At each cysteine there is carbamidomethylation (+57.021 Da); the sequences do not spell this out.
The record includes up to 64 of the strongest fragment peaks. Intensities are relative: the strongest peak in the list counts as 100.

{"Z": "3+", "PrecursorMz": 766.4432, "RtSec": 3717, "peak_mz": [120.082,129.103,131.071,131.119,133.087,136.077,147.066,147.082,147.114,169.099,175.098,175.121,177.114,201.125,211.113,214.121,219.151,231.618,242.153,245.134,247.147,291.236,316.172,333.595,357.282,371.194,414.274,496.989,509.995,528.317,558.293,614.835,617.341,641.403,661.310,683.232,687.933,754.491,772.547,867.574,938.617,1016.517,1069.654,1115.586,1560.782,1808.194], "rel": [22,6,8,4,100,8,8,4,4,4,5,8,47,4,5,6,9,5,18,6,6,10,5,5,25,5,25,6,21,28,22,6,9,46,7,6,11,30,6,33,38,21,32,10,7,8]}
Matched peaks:
641.403 → y_6
938.617 → y_9
867.574 → y_8
1069.654 → y_10
754.491 → y_7
528.317 → y_5
414.274 → y_4
120.082 → immonium F
1016.517 → b_9
242.153 → b_2
1115.586 → b_10
219.151 → internal-FV-CO
617.341 → b_5
214.121 → internal-VN
247.147 → internal-FV
245.134 → internal-LM
129.103 → y_1-H2O
316.172 → internal-LMA
371.194 → b_3
147.114 → y_1
Sequence: LQEFVADVNVLMALIINGPIK - secure, 99%
Modifications: none
Elemental formula: C106H177N25O29S
Calculated monoisotopic mass: 2296.2865 Da
Share of listed intensity explained: 51%
Bonds covered: 13 of 20
Species: Homo sapiens
Neutral mass: 2296.308 Da
Order not fixed by the main ion series: L1-Q2, F4-V5, A6-N9, G18-I20

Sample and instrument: This one is from Homo sapiens. How were the ions fragmented? By HCD.